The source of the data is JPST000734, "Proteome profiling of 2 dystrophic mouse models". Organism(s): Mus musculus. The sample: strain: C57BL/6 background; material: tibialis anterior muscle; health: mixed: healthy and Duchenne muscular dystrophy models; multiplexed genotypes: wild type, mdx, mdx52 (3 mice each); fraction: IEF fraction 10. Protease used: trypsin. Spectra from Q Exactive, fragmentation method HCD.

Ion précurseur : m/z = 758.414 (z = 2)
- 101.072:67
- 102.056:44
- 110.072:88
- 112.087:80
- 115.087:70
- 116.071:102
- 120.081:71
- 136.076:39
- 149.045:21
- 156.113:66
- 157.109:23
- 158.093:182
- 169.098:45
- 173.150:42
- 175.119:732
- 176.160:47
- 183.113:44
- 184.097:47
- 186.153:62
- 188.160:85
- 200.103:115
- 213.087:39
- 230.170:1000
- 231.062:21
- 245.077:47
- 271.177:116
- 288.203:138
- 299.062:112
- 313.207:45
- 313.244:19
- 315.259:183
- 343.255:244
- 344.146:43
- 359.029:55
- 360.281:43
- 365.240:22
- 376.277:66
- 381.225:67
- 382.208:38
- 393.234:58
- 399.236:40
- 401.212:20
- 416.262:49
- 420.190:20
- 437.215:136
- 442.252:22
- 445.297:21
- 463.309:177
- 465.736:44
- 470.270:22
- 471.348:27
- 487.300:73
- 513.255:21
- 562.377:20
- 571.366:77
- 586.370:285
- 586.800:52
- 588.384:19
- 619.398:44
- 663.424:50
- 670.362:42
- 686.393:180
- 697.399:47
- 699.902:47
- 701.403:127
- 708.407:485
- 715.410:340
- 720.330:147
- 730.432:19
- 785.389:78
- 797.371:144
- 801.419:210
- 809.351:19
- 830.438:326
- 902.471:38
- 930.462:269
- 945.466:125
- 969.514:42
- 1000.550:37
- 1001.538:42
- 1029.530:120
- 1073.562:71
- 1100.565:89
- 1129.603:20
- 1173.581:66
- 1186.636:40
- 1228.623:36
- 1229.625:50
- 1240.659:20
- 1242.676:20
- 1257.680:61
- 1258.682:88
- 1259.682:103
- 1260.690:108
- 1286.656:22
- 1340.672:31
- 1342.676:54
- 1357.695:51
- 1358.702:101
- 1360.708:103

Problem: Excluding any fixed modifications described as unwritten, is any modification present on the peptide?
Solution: Yes. Modification entry: a TMT 6/10/11-plex tag on the N-terminus and succinylation on K2.

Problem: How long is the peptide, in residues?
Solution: 10 amino acid residues.

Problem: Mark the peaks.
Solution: 175.119: y1, 288.203: y2, 416.262: y3, 487.300: y4, 586.370: y5, 715.410: y6, 830.438: y7, 945.466: y8, 1173.581: y9, 343.255: b1, 571.366: b2, 686.393: b3, 801.419: b4, 930.462: b5, 465.736: b5^2, 1029.530: b6, 1100.565: b7, 1228.623: b8, 157.109: y1-H2O, 158.093: y1-NH3, 271.177: y2-NH3, 399.236: y3-NH3, 470.270: y4-NH3, 697.399: y6-H2O, 315.259: a1, 902.471: a5, 1001.538: a6, 200.103: internal AQ, 231.062: internal DD, 245.077: internal DE, 344.146: internal K[+100.0160]D, 101.072: immonium Q, 102.056: immonium E, 112.087: immonium R-NH3, 230.170: tag ion, 1229.625: b8 M+1

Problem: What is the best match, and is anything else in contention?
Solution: [+229.1629]-LK[+100.0160]DDEVAQLR
Probability correct: 90%
Other possibilities: nothing close